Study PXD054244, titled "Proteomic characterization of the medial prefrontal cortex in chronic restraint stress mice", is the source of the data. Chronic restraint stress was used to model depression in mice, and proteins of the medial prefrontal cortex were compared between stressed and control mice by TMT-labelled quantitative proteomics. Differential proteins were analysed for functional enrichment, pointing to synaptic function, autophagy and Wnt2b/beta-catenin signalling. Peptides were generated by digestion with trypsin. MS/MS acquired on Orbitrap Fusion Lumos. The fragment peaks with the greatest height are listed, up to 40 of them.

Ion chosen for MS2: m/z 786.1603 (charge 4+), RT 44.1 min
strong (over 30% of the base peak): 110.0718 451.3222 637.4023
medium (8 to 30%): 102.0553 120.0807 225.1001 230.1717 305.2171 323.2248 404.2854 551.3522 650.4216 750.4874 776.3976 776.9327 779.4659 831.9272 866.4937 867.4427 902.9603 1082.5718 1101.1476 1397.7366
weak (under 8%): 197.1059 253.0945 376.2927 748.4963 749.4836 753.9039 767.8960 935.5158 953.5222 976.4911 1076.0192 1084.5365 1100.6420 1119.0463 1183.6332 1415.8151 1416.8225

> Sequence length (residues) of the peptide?
22 residues.

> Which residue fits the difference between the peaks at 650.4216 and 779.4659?
Gap: 129.0443 | Match: glutamate (E) | Residue mass: 129.0426

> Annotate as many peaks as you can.
y1 451.3222, y2 637.4023, y3 750.4874, b1 404.2854, b2 551.3522, b3 650.4216, b4 779.4659, b5 866.4937, b6 953.5222, b7 1082.5718, b8 1183.6332, b10 1397.7366, b11^2+ 767.8960, b12^2+ 831.9272, b13^2+ 867.4427, b14^2+ 902.9603, b15^2+ 976.4911, b17^2+ 1084.5365, b6-H2O 935.5158, b17-NH3^2+ 1076.0192, b18-H2O^2+ 1119.0463, a1 376.2927, internal SH-CO 197.1059, internal SH 225.1001, internal DH 253.0945, imm E 102.0553, imm H 110.0718, imm F 120.0807, whole tag 305.2171

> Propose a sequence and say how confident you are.
* [+304.2071]-VFVESSETVDHQAAFTDSHLWK[+304.2071], 99%

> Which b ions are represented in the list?
b1, b2, b3, b4, b5, b6, b7, b8, b10, b11, b12, b13, b14, b15 and b17.